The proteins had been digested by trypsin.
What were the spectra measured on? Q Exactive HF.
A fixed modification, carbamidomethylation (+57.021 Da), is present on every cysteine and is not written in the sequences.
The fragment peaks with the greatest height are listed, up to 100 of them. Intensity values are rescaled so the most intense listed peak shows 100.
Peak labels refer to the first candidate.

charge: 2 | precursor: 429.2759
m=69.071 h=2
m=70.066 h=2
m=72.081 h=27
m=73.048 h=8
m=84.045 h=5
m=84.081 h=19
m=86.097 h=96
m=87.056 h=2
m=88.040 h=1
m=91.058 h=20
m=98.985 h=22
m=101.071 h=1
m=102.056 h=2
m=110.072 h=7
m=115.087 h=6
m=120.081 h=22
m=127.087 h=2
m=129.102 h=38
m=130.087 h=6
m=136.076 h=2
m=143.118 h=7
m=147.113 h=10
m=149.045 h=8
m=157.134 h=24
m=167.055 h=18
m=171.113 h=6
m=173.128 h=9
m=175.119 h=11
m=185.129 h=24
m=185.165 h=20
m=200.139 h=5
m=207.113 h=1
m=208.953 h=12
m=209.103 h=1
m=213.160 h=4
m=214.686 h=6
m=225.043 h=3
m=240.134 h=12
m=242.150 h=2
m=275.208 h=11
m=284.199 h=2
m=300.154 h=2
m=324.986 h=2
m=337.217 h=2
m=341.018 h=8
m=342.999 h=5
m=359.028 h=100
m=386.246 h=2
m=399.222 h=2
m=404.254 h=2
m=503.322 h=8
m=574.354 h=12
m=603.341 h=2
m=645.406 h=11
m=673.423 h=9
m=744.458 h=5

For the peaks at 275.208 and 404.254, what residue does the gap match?
For a gap of 129.046, the match is glutamate (E), with residue mass 129.043.

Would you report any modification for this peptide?
None to report.

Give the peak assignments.
- y1, 147.113
- y2, 275.208
- y3, 404.254
- y4, 503.322
- y5, 574.354
- y6, 673.423
- y6(2+), 337.217
- y7, 744.458
- b2, 185.129
- b3, 284.199
- y1-18, 129.102
- y1-17, 130.087
- y3-18, 386.246
- a2, 157.134
- int. AVA, 242.150
- int. AVE, 300.154
- int. VAVE, 399.222
- immonium V, 72.081
- immonium E-18, 84.045
- immonium K-17, 84.081
- immonium L/I, 86.097
- immonium E, 102.056

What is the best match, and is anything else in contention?
LAVAVEKK 0.99

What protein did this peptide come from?
Superoxide dismutase (DPMN_013072, A0A9D4N6P8), residues 69 to 76.